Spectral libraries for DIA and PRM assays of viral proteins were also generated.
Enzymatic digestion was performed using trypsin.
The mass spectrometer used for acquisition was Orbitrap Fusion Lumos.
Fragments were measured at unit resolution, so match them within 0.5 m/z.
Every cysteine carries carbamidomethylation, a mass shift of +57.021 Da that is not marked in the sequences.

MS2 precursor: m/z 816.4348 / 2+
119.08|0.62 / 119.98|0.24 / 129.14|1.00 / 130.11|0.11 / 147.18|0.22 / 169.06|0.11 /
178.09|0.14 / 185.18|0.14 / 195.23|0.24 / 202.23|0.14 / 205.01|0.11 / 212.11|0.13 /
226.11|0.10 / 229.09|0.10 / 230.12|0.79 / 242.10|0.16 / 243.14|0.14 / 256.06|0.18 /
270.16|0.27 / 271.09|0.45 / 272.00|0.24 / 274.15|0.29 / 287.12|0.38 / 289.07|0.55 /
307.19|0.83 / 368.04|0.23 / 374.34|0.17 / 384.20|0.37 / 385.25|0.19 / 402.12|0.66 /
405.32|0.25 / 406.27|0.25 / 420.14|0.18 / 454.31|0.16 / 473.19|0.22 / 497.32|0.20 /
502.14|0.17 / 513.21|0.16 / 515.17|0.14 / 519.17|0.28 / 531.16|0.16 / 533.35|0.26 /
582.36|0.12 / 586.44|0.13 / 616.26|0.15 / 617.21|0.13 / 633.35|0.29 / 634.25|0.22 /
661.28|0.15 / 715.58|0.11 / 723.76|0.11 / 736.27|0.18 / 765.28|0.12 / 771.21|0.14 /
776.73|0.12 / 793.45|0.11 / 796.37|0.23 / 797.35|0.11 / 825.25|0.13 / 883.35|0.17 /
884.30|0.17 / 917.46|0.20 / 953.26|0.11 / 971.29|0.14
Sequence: CKLALEQQQLICK [0.99]
PTMs: only the fixed ones; Precursor mass error: +1.0 ppm; Intensity explained: 37%; Backbone bonds with an ion: 10 of 12; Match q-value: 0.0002; Residues the ladder does not order: C1-K2
Ion assignments:
119.08|0.62 <n/a> / 119.98|0.24 <n/a> / 129.14|1.00 <y1-H2O> / 130.11|0.11 <n/a> / 147.18|0.22 <y1> / 169.06|0.11 <n/a> /
178.09|0.14 <n/a> / 185.18|0.14 <n/a> / 195.23|0.24 <n/a> / 202.23|0.14 <n/a> / 205.01|0.11 <n/a> / 212.11|0.13 <n/a> /
226.11|0.10 <n/a> / 229.09|0.10 <n/a> / 230.12|0.79 <n/a> / 242.10|0.16 <n/a> / 243.14|0.14 <n/a> / 256.06|0.18 <n/a> /
270.16|0.27 <n/a> / 271.09|0.45 <b2-H2O> / 272.00|0.24 <n/a> / 274.15|0.29 <n/a> / 287.12|0.38 <n/a> / 289.07|0.55 <b2> /
307.19|0.83 <y2> / 368.04|0.23 <n/a> / 374.34|0.17 <a3> / 384.20|0.37 <b3-H2O> / 385.25|0.19 <n/a> / 402.12|0.66 <b3> /
405.32|0.25 <n/a> / 406.27|0.25 <n/a> / 420.14|0.18 <y3> / 454.31|0.16 <n/a> / 473.19|0.22 <b4> / 497.32|0.20 <n/a> /
502.14|0.17 <n/a> / 513.21|0.16 <n/a> / 515.17|0.14 <n/a> / 519.17|0.28 <n/a> / 531.16|0.16 <n/a> / 533.35|0.26 <y4> /
582.36|0.12 <n/a> / 586.44|0.13 <b5> / 616.26|0.15 <n/a> / 617.21|0.13 <n/a> / 633.35|0.29 <n/a> / 634.25|0.22 <n/a> /
661.28|0.15 <y5> / 715.58|0.11 <n/a> / 723.76|0.11 <n/a> / 736.27|0.18 <n/a> / 765.28|0.12 <n/a> / 771.21|0.14 <n/a> /
776.73|0.12 <n/a> / 793.45|0.11 <n/a> / 796.37|0.23 <n/a> / 797.35|0.11 <n/a> / 825.25|0.13 <n/a> / 883.35|0.17 <n/a> /
884.30|0.17 <n/a> / 917.46|0.20 <y7> / 953.26|0.11 <n/a> / 971.29|0.14 <b8>